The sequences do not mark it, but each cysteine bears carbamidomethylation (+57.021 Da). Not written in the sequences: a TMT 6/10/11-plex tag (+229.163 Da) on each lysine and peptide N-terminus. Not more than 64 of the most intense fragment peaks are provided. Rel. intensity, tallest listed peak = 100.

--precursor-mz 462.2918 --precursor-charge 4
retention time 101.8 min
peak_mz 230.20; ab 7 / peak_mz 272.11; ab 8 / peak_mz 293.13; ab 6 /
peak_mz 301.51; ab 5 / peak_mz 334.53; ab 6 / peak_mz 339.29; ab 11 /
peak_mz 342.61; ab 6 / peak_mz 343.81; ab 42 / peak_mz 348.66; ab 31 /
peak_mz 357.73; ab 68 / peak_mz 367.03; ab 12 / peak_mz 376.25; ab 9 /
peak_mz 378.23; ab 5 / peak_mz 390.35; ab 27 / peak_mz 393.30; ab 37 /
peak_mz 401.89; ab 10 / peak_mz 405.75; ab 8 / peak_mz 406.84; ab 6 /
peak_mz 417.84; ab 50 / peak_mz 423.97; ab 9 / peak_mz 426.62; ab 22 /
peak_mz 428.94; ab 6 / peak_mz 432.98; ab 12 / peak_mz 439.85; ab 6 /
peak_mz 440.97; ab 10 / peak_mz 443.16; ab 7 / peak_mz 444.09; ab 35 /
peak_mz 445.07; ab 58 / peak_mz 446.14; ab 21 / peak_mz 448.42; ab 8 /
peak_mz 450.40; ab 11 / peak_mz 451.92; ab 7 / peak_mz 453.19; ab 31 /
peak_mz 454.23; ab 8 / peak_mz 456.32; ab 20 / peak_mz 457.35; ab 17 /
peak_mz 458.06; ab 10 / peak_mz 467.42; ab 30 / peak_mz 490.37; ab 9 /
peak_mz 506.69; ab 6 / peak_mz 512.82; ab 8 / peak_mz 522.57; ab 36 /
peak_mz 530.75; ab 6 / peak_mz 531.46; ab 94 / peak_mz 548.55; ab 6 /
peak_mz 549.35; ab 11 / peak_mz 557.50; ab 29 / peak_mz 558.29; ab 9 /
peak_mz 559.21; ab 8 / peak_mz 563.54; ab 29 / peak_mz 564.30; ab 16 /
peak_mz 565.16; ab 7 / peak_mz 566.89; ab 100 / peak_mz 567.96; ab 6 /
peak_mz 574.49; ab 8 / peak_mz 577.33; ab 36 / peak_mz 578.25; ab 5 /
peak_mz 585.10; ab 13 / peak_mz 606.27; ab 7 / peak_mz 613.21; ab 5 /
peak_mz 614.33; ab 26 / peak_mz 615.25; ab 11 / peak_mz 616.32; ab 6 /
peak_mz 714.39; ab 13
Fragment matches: 357.73: b4^2+, 376.25: y1, 393.30: b5^2+, 417.84: y3^2+, 453.19: y8^3+, 458.06: parent-H2O^4+, 467.42: y4^2+, 490.37: b2, 531.46: y5^2+, 549.35: a3, 557.50: b8^2+, 566.89: y6^2+, 577.33: b3, 578.25: b3 13C, 714.39: b4
Peptide: IFSHAQVTKK
Probability: 99%
PTMs: only the fixed ones
Formula: C77[13C]12H147N18[15N]3O20
Monoisotopic mass: 1845.1445 Da
Explained intensity: 45%
Cleavages seen: 8 of 9
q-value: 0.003
Organism: Rattus norvegicus
Order taken from the database: I1-F2

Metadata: Species: Rattus norvegicus. Conditions of this sample: strain: Han Wistar (RjHan:WI); time: 12 weeks on diet; diet: CDAA and CSAA animals mixed in one TMT plex. Proteins were cut into peptides with trypsin. The instrument in this experiment was Orbitrap Fusion Lumos; ions were fragmented by CID. Fragments were measured at unit resolution, so match them within 0.5 m/z.